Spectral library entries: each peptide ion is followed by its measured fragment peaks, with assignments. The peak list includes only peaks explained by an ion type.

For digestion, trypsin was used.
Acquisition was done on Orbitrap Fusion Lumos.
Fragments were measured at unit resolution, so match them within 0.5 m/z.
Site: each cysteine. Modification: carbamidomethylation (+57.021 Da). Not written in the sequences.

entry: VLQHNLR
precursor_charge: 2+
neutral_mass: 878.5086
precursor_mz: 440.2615
mass_to_charge: [175.22, 185.22, 213.15, 270.29, 288.31, 334.34, 341.31, 385.25, 390.91, 402.32, 478.30, 522.28, 539.32, 649.40, 650.37, 667.39, 763.49, 780.47]
intensity: [39, 204, 77, 88, 29, 78, 27, 27, 422, 142, 21, 41, 638, 62, 176, 999, 28, 205]
assignment: ["y1", "a2", "b2", "y4^2 or y2-H2O", "y2", "y5^2", "b3", "y3-NH3", "y6^2", "y3", "b4", "y4-NH3", "y4", "y5-H2O", "y5-NH3", "y5", "y6-NH3", "y6"]
Conf.: 99%

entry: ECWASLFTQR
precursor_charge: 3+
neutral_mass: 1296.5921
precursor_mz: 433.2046
mass_to_charge: [159.09, 175.09, 272.15, 290.17, 303.18, 387.23, 404.26, 458.13, 476.22, 498.26, 529.18, 533.32, 547.21, 551.33, 616.23, 634.30, 664.43, 733.39, 751.42]
intensity: [127, 75, 88, 108, 160, 81, 756, 211, 83, 51, 47, 226, 58, 999, 167, 53, 131, 83, 86]
assignment: ["Imm-W", "y1", "b2-H2O", "b2", "y2", "y3-NH3", "y3", "b3-H2O", "b3", "b8^2", "b4-H2O", "y4-H2O", "b4", "y4", "b5-H2O", "b5", "y5", "y6-H2O", "y6"]
Conf.: 99%

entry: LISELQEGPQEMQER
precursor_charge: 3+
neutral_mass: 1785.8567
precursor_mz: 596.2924
mass_to_charge: [175.17, 199.27, 227.26, 287.21, 304.23, 425.34, 432.30, 443.35, 459.37, 487.92, 552.36, 556.33, 563.33, 607.49, 674.31, 684.46, 692.37, 733.44, 803.42, 820.46, 852.49, 870.46, 917.49, 974.50, 1085.54, 1103.52, 1214.59, 1231.59]
intensity: [102, 449, 192, 146, 85, 99, 237, 225, 982, 162, 98, 161, 567, 210, 133, 133, 955, 79, 340, 448, 122, 202, 782, 999, 230, 734, 134, 213]
assignment: ["y1", "a2", "b2", "y2-NH3", "y2", "b4-H2O", "y3", "b4", "y7^2", "y8^2", "y9^2", "b5", "y4", "y10-H2O^2", "y5-H2O", "b6", "y5", "b13-H2O^2", "y6-NH3", "y6", "b8-H2O", "b8", "y7", "y8", "y9-H2O", "y9", "y10-NH3", "y10"]
Conf.: 99%

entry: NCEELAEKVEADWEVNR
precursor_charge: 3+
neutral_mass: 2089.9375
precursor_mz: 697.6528
mass_to_charge: [247.33, 275.28, 289.39, 388.41, 404.30, 499.34, 517.42, 533.32, 623.66, 646.43, 687.85, 703.44, 717.43, 723.70, 779.94, 818.50, 835.75, 844.76, 889.56, 900.26, 909.26, 1000.52, 1018.57, 1117.59, 1245.67, 1374.72, 1388.70, 1445.74]
intensity: [54, 199, 54, 165, 102, 58, 275, 121, 259, 67, 112, 529, 59, 445, 218, 391, 240, 542, 635, 344, 947, 108, 999, 748, 236, 156, 64, 105]
assignment: ["a2", "b2", "y2", "y3", "b3", "y4-H2O", "y4", "b4", "y10^2", "b5", "y11^2", "y5", "b6", "y12^2", "y13^2", "y6", "y14-H2O^2", "y14^2", "y7", "y15-H2O^2", "y15^2", "y8-H2O", "y8", "y9", "y10", "y11", "b12", "y12"]
Conf.: 99%

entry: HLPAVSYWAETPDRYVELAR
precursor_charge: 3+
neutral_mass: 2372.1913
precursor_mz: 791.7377
mass_to_charge: [223.15, 251.19, 906.63, 928.63, 978.30, 1013.63, 1053.14, 1062.31]
intensity: [72, 81, 30, 46, 25, 33, 41, 999]
assignment: ["a2", "b2", "y7", "y15^2", "y16^2", "y17^2", "y18-H2O^2", "y18^2"]
Conf.: 99%